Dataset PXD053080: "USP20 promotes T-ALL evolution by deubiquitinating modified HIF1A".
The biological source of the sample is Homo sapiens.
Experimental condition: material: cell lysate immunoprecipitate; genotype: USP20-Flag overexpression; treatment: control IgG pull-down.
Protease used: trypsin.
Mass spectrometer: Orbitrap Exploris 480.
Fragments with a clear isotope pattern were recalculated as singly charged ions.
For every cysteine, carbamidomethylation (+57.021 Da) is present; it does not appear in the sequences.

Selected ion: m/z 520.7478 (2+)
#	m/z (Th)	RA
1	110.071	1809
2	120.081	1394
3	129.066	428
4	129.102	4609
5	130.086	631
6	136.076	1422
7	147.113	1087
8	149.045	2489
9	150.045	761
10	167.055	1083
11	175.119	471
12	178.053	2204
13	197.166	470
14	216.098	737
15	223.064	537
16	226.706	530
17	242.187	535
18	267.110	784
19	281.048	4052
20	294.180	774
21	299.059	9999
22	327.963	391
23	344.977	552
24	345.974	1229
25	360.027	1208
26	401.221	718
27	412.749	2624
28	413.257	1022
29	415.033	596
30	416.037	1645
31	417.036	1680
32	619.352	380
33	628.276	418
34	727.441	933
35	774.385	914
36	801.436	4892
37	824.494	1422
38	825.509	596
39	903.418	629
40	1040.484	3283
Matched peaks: 147.113 -> y1 +K; 294.180 -> y2 +F; 774.385 -> y6; 903.418 -> y7 +E; 267.110 -> b2 +HE; 129.102 -> y1-H2O; 130.086 -> y1-NH3; 1040.484 -> prec; 110.071 -> imm(H); 120.081 -> imm(F); 136.076 -> imm(Y)
Match: HEVMYSFK, 99%
Chemical formula: C48H69N11O13S
Monoisotopic mass: 1039.4797 Da
Precursor error: +1.3 ppm
Matched intensity: 28%
From protein: Ubiquitin carboxyl-terminal hydrolase 20 (USP20, Q9Y2K6)
Organism: Homo sapiens
Precursor neutral mass: 1039.481 Da